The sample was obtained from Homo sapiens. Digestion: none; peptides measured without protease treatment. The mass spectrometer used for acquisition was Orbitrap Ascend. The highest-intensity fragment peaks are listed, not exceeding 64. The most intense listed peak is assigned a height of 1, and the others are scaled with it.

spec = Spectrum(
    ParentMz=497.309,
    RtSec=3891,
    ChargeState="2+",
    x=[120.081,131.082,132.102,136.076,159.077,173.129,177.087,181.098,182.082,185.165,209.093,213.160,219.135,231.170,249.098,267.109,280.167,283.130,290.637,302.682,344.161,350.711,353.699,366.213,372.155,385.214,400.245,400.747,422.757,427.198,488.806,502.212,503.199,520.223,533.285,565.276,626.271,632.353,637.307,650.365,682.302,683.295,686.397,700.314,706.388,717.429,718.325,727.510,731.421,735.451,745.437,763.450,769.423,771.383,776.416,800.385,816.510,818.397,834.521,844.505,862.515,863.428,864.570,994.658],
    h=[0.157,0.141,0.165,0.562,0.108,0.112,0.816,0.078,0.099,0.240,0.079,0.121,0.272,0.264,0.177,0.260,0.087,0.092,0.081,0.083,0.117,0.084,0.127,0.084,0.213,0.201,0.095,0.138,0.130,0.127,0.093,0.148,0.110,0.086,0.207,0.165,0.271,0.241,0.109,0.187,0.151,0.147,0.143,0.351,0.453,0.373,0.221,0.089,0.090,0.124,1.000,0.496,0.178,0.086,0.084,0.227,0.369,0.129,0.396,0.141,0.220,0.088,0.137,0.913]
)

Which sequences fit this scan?
EHGKVVLVL
P(correct): 99%

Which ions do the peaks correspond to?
{"y1": 132.10, "y2": 231.17, "y7": 727.51, "y8": 864.57, "b2": 267.11, "b6": 650.37, "b7": 763.45, "b8": 862.52, "y2-H2O": 213.16, "b2-H2O": 249.10, "b5-H2O": 533.29, "b6-H2O": 632.35, "b7-H2O": 745.44, "b8-H2O": 844.51, "b8-H2O^2": 422.76, "a7": 735.45, "a8": 834.52}

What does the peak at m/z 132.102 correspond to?
The peak at m/z 132.102 is assigned to y1, which represents the last residue (L), charge 1+.

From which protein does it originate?
Rap guanine nucleotide exchange factor 3 (RAPGEF3, O95398), residues 358 to 366.